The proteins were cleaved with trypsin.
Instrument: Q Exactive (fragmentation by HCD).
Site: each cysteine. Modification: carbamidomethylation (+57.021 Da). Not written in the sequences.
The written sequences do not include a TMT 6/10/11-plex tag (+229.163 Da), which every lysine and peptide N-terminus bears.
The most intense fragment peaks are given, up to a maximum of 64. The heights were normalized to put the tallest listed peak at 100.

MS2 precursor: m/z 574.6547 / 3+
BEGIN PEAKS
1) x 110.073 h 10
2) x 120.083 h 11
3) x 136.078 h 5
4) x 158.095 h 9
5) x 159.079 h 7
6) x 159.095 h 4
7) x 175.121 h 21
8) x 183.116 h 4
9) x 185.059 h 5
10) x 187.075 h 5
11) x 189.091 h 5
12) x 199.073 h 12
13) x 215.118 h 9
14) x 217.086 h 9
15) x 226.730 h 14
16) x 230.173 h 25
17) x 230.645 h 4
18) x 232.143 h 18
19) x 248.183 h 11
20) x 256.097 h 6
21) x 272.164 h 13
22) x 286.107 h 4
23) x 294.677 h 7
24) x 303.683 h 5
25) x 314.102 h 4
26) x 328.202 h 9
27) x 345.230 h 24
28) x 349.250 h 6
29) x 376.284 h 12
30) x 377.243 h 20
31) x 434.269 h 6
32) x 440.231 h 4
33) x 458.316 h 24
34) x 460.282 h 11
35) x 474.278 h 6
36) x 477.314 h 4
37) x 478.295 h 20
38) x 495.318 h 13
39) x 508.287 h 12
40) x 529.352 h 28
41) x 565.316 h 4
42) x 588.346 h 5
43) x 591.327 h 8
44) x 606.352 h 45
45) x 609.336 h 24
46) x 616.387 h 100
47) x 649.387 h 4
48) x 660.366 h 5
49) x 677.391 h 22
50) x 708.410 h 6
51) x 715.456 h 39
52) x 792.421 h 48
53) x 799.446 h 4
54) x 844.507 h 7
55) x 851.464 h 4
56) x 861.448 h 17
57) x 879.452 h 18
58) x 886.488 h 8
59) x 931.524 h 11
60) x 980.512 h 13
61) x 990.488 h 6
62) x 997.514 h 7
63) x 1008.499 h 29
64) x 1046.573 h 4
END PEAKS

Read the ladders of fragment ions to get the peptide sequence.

The neutral mass is 1720.942 Da for the 3+ precursor at m/z 574.6547.

y ions, from the C-terminus, starting at water plus a proton (19.018):
y1 175.121: +156.103 = R
y2 232.143: +57.022 = G
y3 345.230: +113.087 = L/I
y4 458.316: +113.086 = L/I
y5 529.352: +71.036 = A
y6 616.387: +87.035 = S
y7 715.456: +99.069 = V
y8 844.507: +129.051 = E
y9 931.524: +87.017 = S
What remains between the final y ion and the whole peptide (MH+)? 790.43 = a gap (residues unknown)

The b-ion series, read from the N-terminus, with a start of 1.007 (one proton):
b1 377.243: +376.236 = F with the terminal +229.16
b2 478.295: +101.052 = T
b3 606.352: +128.057 = Q
b4 677.391: +71.039 = A

Given the precursor mass, the b ion at 677.391 and the y ion at 931.524 break bonds that are 114.04 apart: N

The matching peptide is FTQANSEVSALLGR; 1720.931 Da is its calculated mass. These steps cannot tell L from I.

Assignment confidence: 0.99
Interpreted peaks: imm. F 120.083, y1-NH3 158.095, int. SA 159.079, y1 175.121, int. SE-CO 189.091, int. SE-H2O 199.073, y2-NH3 215.118, int. SE 217.086, whole tag 230.173, y2 232.143, int. SAL 272.164, y3-NH3 328.202, y3 345.230, a1 349.250, b1 377.243, y4 458.316, b2-H2O 460.282, b2 478.295, y5 529.352, b3-H2O 588.346, b3 606.352, y6 616.387, a4 649.387, b4-NH3 660.366, b4 677.391, y7 715.456, y8 844.507, b6-NH3 861.448, y9 931.524, b7-NH3 990.488